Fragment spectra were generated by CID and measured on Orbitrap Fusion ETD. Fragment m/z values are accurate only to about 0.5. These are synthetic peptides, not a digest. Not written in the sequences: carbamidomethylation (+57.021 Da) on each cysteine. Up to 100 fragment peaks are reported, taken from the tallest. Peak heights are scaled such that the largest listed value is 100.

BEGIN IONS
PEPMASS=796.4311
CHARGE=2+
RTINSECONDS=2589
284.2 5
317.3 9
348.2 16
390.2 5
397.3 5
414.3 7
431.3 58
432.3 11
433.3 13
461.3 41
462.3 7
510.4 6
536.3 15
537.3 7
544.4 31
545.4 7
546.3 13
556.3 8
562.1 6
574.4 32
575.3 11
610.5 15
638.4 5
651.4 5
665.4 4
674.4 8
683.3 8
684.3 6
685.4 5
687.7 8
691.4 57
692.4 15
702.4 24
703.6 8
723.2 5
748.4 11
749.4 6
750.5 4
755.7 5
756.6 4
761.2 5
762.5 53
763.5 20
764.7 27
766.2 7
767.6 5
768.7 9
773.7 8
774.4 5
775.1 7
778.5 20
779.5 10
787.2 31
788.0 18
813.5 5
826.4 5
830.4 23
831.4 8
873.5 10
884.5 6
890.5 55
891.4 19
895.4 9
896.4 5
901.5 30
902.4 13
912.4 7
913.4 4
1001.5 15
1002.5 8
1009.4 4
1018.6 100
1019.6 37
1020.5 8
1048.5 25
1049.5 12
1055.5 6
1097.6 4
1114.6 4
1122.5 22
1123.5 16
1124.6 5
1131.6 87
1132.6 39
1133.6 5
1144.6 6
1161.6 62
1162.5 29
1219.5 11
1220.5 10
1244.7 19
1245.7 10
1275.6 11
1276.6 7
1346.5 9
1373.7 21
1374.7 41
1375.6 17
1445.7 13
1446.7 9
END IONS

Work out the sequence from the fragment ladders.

The precursor's neutral mass is 1590.848 Da, given m/z 796.4311 and charge 2+.

With water plus a proton (19.018) as the starting point, the y ladder from the C-terminus reads:
y(n) 317.3: +298.3 = an unassigned stretch
y(n) 431.3: +114.0 = N
y(n) 544.4: +113.1 = L/I
y(n) 691.4: +147.0 = F
y(n) 762.5: +71.1 = A
y(n) 890.5: +128.0 = K/Q
y(n) 1018.6: +128.1 = K/Q
y(n) 1131.6: +113.0 = L/I
y(n) 1244.7: +113.1 = L/I
y(n) 1373.7: +129.0 = E
Last y ion to MH+: 218.2 = possibly A + F, or A + M(+15.99), or M + S

b series, N-terminal end first, starting from the mass of a proton (1.007):
b(n) 348.2: +347.2 = an unassigned stretch
b(n) 461.3: +113.1 = L/I
b(n) 574.4: +113.1 = L/I
b(n) 702.4: +128.0 = K/Q
b(n) 830.4: +128.0 = K/Q
b(n) 901.5: +71.1 = A
b(n) 1048.5: +147.0 = F
b(n) 1161.6: +113.1 = L/I
b(n) 1275.6: +114.0 = N
b(n) 1374.7: +99.1 = V
b(n) 1445.7: +71.0 = A
Subtract the last b ion from the whole peptide (MH+, less water): 128.1 = K/Q

That gives [218.2]ELL(K/Q)(K/Q)AFLNVA(K/Q); these steps do not settle the rest. L is written for L/I.

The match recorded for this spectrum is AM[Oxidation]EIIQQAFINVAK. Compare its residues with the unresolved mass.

218.2: AM[Oxidation], 218.073 by calculation
Calculated mass 1590.844 Da; observed 1590.848 Da.

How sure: 0.99
Peaks accounted for:
- 317.3: y3
- 348.2: b3
- 414.3: y4-NH3
- 431.3: y4
- 432.3: y4 iso1
- 433.3: a4
- 461.3: b4
- 462.3: b4 iso1
- 544.4: y5
- 545.4: y5 iso1
- 546.3: a5
- 556.3: b5-H2O
- 574.4: b5
- 575.3: b5 iso1
- 674.4: y6-NH3 or a6
- 687.7: y12^2
- 691.4: y6
- 692.4: y6 iso1
- 702.4: b6
- 703.6: b6 iso1
- 762.5: y7
- 763.5: y7 iso1
- 787.2: prec-H2O^2
- 813.5: b7-NH3
- 830.4: b7
- 831.4: b7 iso1
- 873.5: y8-NH3
- 884.5: b8-NH3
- 890.5: y8
- 891.4: y8 iso1
- 901.5: b8
- 902.4: b8 iso1
- 1001.5: y9-NH3
- 1002.5: y9-NH3 iso1
- 1018.6: y9
- 1019.6: y9 iso1
- 1048.5: b9
- 1049.5: b9 iso1
- 1114.6: y10-NH3
- 1131.6: y10
- 1132.6: y10 iso1
- 1144.6: b10-NH3
- 1161.6: b10
- 1162.5: b10 iso1
- 1244.7: y11
- 1245.7: y11 iso1
- 1275.6: b11
- 1276.6: b11 iso1
- 1373.7: y12
- 1374.7: b12
- 1375.6: b12 iso1
- 1445.7: b13
- 1446.7: b13 iso1